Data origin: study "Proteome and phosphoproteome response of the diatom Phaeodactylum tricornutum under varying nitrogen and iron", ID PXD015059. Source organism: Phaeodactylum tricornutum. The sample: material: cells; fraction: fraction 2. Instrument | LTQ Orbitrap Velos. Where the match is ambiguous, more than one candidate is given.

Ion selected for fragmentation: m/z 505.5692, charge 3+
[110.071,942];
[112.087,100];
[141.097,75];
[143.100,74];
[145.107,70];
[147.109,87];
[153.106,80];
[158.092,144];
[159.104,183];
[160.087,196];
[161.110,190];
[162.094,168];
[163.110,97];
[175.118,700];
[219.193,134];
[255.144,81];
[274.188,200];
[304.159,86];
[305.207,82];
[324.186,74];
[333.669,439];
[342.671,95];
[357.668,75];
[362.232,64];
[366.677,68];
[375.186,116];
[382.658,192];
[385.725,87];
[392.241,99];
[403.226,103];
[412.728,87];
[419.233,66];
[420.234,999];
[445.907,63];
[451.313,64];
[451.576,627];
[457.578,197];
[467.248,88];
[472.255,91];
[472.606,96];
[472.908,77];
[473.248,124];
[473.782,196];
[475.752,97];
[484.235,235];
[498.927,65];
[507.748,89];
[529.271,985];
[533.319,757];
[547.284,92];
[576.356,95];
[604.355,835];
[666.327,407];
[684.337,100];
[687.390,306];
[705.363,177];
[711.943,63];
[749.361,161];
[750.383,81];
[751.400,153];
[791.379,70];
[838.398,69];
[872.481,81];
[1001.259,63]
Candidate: [iTRAQ8plex]-DLAM[Oxidation]HGS[Phospho]VER (very high)
Modified residues: an iTRAQ 8-plex tag on the N-terminus, oxidation on M4 and phosphorylation on S7; Molecular formula: C52[13C]7H100N18[15N]O23PS; Calculated monoisotopic mass: 1513.6903 Da; Precursor mass error: -3.0 ppm; Share of listed intensity explained: 63%; Bond coverage: 8 of 9; Order not fixed by the main ion series: H5-G6
Explained peaks: 110.071 immonium H, 112.087 immonium R-NH3, 158.092 y1-NH3, 175.118 y1, 304.159 y2, 305.207 tag ion, 333.669 y6-H3PO4++, 382.658 y6++, 392.241 a1, 403.226 y3, 420.234 b1, 472.255 y4-H3PO4, 472.908 p-H3PO4+++, 473.248 b6++, 484.235 p-CH4SO+++, 507.748 b7-H3PO4++, 529.271 y5-H3PO4, 533.319 b2, 576.356 a3, 604.355 b3, 666.327 y6-H3PO4, 687.390 b4-CH4SO, 751.400 b4